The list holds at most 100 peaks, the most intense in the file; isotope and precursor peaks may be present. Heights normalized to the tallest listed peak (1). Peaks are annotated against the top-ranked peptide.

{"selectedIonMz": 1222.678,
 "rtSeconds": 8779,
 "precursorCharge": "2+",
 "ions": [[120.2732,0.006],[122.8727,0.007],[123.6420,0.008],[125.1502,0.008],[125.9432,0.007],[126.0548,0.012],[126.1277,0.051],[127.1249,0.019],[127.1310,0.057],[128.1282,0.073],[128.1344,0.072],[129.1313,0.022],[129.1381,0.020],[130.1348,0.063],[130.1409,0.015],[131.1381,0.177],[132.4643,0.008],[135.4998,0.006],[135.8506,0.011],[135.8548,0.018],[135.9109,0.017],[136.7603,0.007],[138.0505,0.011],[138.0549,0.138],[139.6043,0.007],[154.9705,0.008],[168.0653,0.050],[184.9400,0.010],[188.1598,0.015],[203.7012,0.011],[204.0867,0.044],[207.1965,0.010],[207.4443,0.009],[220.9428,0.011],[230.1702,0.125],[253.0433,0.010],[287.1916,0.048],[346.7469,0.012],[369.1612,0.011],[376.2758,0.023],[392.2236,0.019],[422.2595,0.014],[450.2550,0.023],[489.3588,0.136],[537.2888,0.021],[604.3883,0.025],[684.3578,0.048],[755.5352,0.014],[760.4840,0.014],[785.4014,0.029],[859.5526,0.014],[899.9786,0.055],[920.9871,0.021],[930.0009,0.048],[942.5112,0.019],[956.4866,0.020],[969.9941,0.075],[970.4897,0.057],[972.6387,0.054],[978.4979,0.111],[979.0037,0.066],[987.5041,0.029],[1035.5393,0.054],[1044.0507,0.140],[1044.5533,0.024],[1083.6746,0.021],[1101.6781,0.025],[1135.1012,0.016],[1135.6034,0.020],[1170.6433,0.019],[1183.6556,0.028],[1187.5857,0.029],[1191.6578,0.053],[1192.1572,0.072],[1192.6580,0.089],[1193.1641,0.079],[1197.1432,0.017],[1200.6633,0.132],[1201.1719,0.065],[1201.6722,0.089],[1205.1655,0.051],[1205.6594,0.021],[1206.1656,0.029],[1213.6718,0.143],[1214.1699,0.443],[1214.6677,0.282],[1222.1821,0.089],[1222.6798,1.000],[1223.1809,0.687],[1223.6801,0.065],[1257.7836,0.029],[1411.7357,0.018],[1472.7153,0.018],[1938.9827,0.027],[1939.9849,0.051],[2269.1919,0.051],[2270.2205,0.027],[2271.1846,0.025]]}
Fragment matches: reporter ion 126.1277, reporter ion 127.1249, reporter ion 127.1310, reporter ion 128.1282, reporter ion 128.1344, reporter ion 129.1313, reporter ion 129.1381, reporter ion 130.1348, reporter ion 130.1409, reporter ion 131.1381, whole tag 230.1702, b1 287.1916, y1 376.2758, a2 422.2595, b2 450.2550, y2 489.3588, b3 537.2888, y3 604.3883, b4 684.3578, y4 760.4840, b5 785.4014, y5 859.5526, b14++ 920.9871, b15-NH3++ 969.9941, b15-NH3++ isotope 970.4897, y6 972.6387, b15++ 978.4979, b15++ isotope 979.0037, b7 987.5041, y7-H2O 1083.6746, y7 1101.6781, b9 1187.5857, prec-H2O++ 1213.6718, prec-NH3++ 1214.1699, prec-NH3++ isotope 1214.6677, prec++ 1222.6798, prec++ isotope 1223.1809, prec++ 2nd isotope 1223.6801, y8 1257.7836, b11 1472.7153, b15-NH3 1938.9827, b15-NH3 isotope 1939.9849
Rank 1: [+229.1629]-GYSFTTTAEREIVRDIK[+229.1629] [99%]
Molecular formula: C103[13C]8H180N26[15N]2O33 | Monoisotopic mass: 2443.3477 Da | Matched intensity: 70% | Backbone bonds with an ion: 14 of 16 | Order not fixed by the main ion series: A8-E9

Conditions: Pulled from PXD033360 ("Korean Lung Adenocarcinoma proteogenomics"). The sample originates from Homo sapiens. enzyme=trypsin. The spectra come from Q Exactive, and fragmentation was by HCD.